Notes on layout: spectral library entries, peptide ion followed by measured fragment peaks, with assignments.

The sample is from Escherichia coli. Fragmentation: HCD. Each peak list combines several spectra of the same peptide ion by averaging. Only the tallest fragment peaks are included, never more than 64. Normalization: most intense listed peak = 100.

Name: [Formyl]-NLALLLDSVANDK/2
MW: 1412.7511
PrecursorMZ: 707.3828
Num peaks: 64
120.081 12
129.102 11 y1-H2O
130.087 5 y1-NH3
136.076 7
143.118 3 int VA-CO
147.113 9 y1
157.134 7 int LA-CO
159.092 3
171.113 3 int VA
173.129 2
175.119 5
183.113 2
183.149 7
185.129 5 int LA
187.108 3 int SV
197.129 2
199.181 11 int LL-CO
201.123 4 int LD-CO
211.144 5
215.139 2
217.136 2
226.119 3
227.176 8 int LL
228.135 17 a2
229.118 3 int LD
233.165 2
238.119 3 b2-H2O
244.129 2 y2-H2O
244.165 5
245.131 2
256.129 70 b2
260.197 2
262.140 9 y2
284.124 3 int DSV-H2O
298.140 2 int LDS-H2O
298.213 4 int LAL
299.172 4 a3
300.154 2
301.114 2 int AND
302.136 2 int DSV
309.155 5 b3-H2O
316.149 2 int LDS
327.167 100 b3
358.213 2
359.156 5 y3-NH3
373.173 2 int DSVA
376.183 14 y3
397.209 2
430.193 4 y4-NH3
440.251 40 b4
447.220 20 y4
519.291 3
546.288 5 y5
553.335 10 b5
633.320 13 y6
666.348 4
748.347 19 y7
844.407 2 y8-NH3
861.431 25 y8
957.491 2 y9-NH3
974.516 20 y9
1009.496 2
1087.599 10 y10
1158.631 2 y11
Confidence: very high, 99%

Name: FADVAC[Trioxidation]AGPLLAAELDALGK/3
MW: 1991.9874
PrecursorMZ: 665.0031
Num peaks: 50
143.081 9 int AA
143.118 8
147.112 15 y1
155.081 4 int GP
157.133 8
173.092 7 int AE-CO
175.118 9
183.148 11 int PL-CO
185.164 4
187.106 6 y2-NH3
191.117 15 a2
199.180 8
201.086 12 int AE
201.123 6 int LD-CO
204.133 34 y2
211.144 7 int PL
215.139 8
219.112 14 b2
229.117 8 int LD
256.166 4 int LAA
268.164 9 int GPL
272.123 7 int AAE
317.217 25 y3
334.139 32 b3
381.249 4 int GPLL
388.254 27 y4
405.212 11 a4
433.207 13 b4
503.281 31 y5
504.245 16 b5
542.283 8
547.284 7
571.272 13
573.266 15
579.207 8
616.364 42 y6
644.301 23
646.334 15
655.237 14 b6
712.255 6
722.363 21
726.274 31 b7
727.399 6 y7-H2O
745.407 49 y7
783.294 32 b8
816.444 88 y8
880.350 8 b9
887.481 100 y9
993.431 14 b10
1000.564 24 y10
Confidence: very high, 99%

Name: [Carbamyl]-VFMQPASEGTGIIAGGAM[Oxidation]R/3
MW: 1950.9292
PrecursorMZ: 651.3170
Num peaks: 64
101.071 8 imm Q
104.053 10 imm M
115.087 35 a1
120.081 73 imm F
129.102 6
136.076 44
141.102 10 int PA-CO
143.082 37 b1
143.118 5
147.113 6
156.077 6
157.133 6 int IA-CO
169.097 11 int PA
175.119 8 y1
185.129 8 int IA
203.118 5
215.139 6
219.149 6
228.134 6
243.133 7
245.128 5
247.145 8
251.122 17 int FM-CO
256.129 8 int PAS
260.107 17 int MQ
276.098 18 int GAM[Oxidation]
279.117 15 int FM
290.150 100 b2
294.108 6
367.160 7
385.173 8 int PASE
386.215 5 y4-CH4SO
407.175 22 int FMQ
421.191 18 b3
443.237 38 y5-CH4SO
450.212 12 y4
504.319 15
507.235 66 y5
514.274 40 y6-CH4SO
525.231 8
534.231 6
578.272 60 y6
582.252 11
600.260 7
627.359 33 y7-CH4SO
670.349 8 y15-CH4SO^2
685.352 8
691.356 42 y7
695.336 6
702.352 14 y15^2
713.348 13
725.375 9
757.374 8 y16-H2O^2
768.430 10
797.470 7 y9-CH4SO
826.430 7
861.456 13 y9
879.457 6
896.491 9
897.478 5
955.530 9 y11-CH4SO
1019.526 9 y11
1171.608 5 y13-CH4SO
1235.591 6
Confidence: very high, 99%

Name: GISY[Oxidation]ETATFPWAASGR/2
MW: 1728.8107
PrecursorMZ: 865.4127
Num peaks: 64
120.081 12 imm F
129.103 25
136.076 17 imm Y
143.118 86 a2
147.113 7
150.056 11
152.071 10
169.134 7
171.113 57 b2
175.120 15 y1
178.051 39
183.150 8
197.129 9
201.124 8 int IS
211.145 9
212.103 7 int AAS-H2O
215.139 9
229.155 9
230.114 8 int AAS
232.141 11 y2
239.103 14
240.135 11 b3-H2O
244.130 21
247.072 20
258.146 20 b3
263.140 8
265.082 16
279.098 7
293.114 10
307.093 35
314.172 10
319.173 19 y3
341.183 18
390.211 23 y4
399.166 9
417.177 8
422.157 7
461.248 22 y5
638.351 15
647.325 8 y6
727.357 7 y7-NH3
744.381 100 y7
760.377 19
891.451 35 y8
892.454 41
907.441 9
987.492 11
992.498 32 y9
993.500 45
1008.492 12
1063.536 17 y10
1064.539 28
1079.526 9
1164.582 33 y11
1165.586 70
1180.578 11
1276.611 14 y12-NH3
1293.626 19 y12
1294.629 56
1319.607 14
1320.611 44
1349.633 8
1471.674 23
1558.701 13
Confidence: very high, 99%

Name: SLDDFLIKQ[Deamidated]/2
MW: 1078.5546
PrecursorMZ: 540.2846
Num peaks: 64
101.071 2
102.055 2
104.053 1
110.072 4
120.081 31 imm F
120.090 1
128.107 3
129.102 28
130.050 2 y1-H2O
130.086 2
136.076 4
143.118 1
147.076 2
147.113 4
148.060 3 y1
155.118 1
157.133 2
169.134 2
173.128 100 a2
175.119 3
183.113 3 b2-H2O
185.128 1
187.144 1
191.117 1
197.128 2
199.180 3 int LI-CO
200.139 4
201.123 17 b2
227.175 2 int LI
228.134 2
229.118 2 int LD
231.061 2 int DD
233.165 2 int FL-CO
235.108 2 int DF-CO
240.134 1
242.186 7 int IK
244.166 2
258.145 1 y2-H2O
259.129 3 y2-NH3
260.197 2
261.159 3 int FL
263.103 3 int DF
275.172 4
276.155 22 y2
316.150 2 b3
344.146 1 int LDD
350.135 2
376.187 5 int DFL
378.129 22 int DDF
388.256 1
389.239 6 y3
412.255 5
413.164 2 b4-H2O
431.180 2 b4
445.209 1
463.219 2
492.217 3
502.325 2 y4
560.234 2 b5-H2O
578.247 1 b5
649.394 3 y5
764.420 3 y6
861.439 1 y7-H2O
879.445 13 y7
Confidence: very high, 99%

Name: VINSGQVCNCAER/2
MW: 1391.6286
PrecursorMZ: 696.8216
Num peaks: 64
101.071 7 imm Q
110.072 8
112.087 2 imm R-NH3
129.066 3
129.102 12
136.076 8
145.061 2
147.113 8
157.061 6
158.092 3 y1-NH3
169.061 2
174.087 14
175.119 28 y1
183.113 4
184.072 5
185.055 2
185.165 100 a2
186.087 6
200.139 3
202.082 29
211.107 2
213.160 43 b2
226.118 3
241.093 4 int NSG-H2O
242.077 3
255.109 2 int SGQ-H2O
258.120 2
259.103 7 int NSG
273.120 6 int SGQ
276.130 6
283.104 2
287.136 3 y2-NH3
304.161 3 y2
315.167 2 int INS
327.168 2
327.203 13 b3
343.162 2
355.161 3
358.172 3 y3-NH3
369.151 3
370.135 6
375.198 3 y3
387.162 9 int NSGQ
414.235 3 b4
451.685 4
452.181 4
469.205 3
471.256 2 b5
486.230 4
582.292 2 b6-NH3
693.246 56
775.290 2
792.313 63
903.346 7
920.372 21
960.366 5
977.394 42
1046.412 3
1047.403 4
1064.425 37
1144.413 3
1160.458 3
1161.444 12
1178.473 38
Confidence: very high, 99%